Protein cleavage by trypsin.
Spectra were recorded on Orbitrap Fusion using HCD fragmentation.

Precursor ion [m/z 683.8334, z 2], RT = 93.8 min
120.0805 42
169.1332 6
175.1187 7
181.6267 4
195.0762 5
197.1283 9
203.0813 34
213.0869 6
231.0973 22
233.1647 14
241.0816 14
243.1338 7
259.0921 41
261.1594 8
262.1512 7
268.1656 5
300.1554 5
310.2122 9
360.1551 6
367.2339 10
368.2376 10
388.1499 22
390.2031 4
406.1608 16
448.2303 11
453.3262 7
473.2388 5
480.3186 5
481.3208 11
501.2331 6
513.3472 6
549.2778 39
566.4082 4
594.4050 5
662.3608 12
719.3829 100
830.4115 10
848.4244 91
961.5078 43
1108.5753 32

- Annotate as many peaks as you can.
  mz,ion
175.1187,y1+
262.1512,y2+
448.2303,y3+
549.2778,y4+
662.3608,y5+
719.3829,y6+
848.4244,y7+
961.5078,y8+
1108.5753,y9+
259.0921,b2+
406.1608,b3+
830.4115,y7-H2O+
241.0816,b2-H2O+
388.1499,b3-H2O+
501.2331,b4-H2O+
231.0973,a2+
233.1647,internal-FL-CO
243.1338,internal-LE
261.1594,internal-FL
300.1554,internal-LEG
390.2031,internal-EFL
120.0805,immonium F

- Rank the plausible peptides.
  EEFLEGITWSR 99%

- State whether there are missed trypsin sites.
  It has none.

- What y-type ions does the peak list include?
  y1, y2, y3, y4, y5, y6, y7, y8 and y9.

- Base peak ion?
  The m/z 719.3829 peak is y6+, meaning the last 6 residues (GITWSR), charge 1+.

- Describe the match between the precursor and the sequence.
  Referenced to the computed m/z of 683.8355, the error is -3.1 ppm.